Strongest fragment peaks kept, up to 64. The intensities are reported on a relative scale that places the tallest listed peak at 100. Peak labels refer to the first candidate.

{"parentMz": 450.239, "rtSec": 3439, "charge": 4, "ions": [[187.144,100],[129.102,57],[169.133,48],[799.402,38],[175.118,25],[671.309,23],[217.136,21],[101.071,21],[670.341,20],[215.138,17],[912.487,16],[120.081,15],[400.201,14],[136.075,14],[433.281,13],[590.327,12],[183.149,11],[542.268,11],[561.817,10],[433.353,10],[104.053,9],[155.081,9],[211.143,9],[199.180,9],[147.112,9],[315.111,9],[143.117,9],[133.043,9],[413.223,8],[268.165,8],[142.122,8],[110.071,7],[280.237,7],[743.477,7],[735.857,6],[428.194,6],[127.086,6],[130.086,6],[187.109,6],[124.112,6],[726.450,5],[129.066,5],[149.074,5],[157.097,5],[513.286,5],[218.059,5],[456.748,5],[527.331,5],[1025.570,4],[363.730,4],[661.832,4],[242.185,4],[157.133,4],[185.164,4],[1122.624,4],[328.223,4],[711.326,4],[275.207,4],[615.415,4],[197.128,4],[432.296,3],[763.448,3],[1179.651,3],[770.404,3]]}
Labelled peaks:
175.118  y1 +R
413.223  y3 +TH
542.268  y4 +E
671.309  y5 +E
799.402  y6 +K
400.201  y6^2
912.487  y7 +I
456.748  y7^2
1025.570  y8 +L
513.286  y8^2
1122.624  y9 +P
561.817  y9^2
1179.651  y10 +G
590.327  y10^2
670.341  y11^2 +C[Carbamidomethyl]
735.857  y12^2 +M
215.138  b2 +TI
328.223  b3 +L
661.832  y11-NH3^2
197.128  b2-H2O
187.144  a2
127.086  int(GP-CO)
155.081  int(GP)
183.149  int(PL-CO)
211.143  int(PL)
218.059  int(C[Carbamidomethyl]G)
242.185  int(IK)
268.165  int(GPL)
315.111  int(C[Carbamidomethyl]GP)
428.194  int(C[Carbamidomethyl]GPL)
104.053  imm M
110.071  imm H
133.043  imm C(cam)
Rank 1: TILMC[Carbamidomethyl]GPLIKEETHR
Estimated confidence: 99%
Modified residues: carbamidomethylation on C5 | Theoretical neutral mass: 1796.9277 Da | From protein: Proline-, glutamic acid- and leucine-rich protein 1 (PELP1, Q8IZL8) | Order not shown by the fragments: T1-I2, T13-H14

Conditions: Material from Homo sapiens was analysed. The sample: material: peripheral blood mononuclear cells; treatment: inflammatory stimulation; extract: nuclear proteins; method: Q Exactive LC-MS/MS. The peptides result from digestion with trypsin. MS2 fragmentation method: HCD.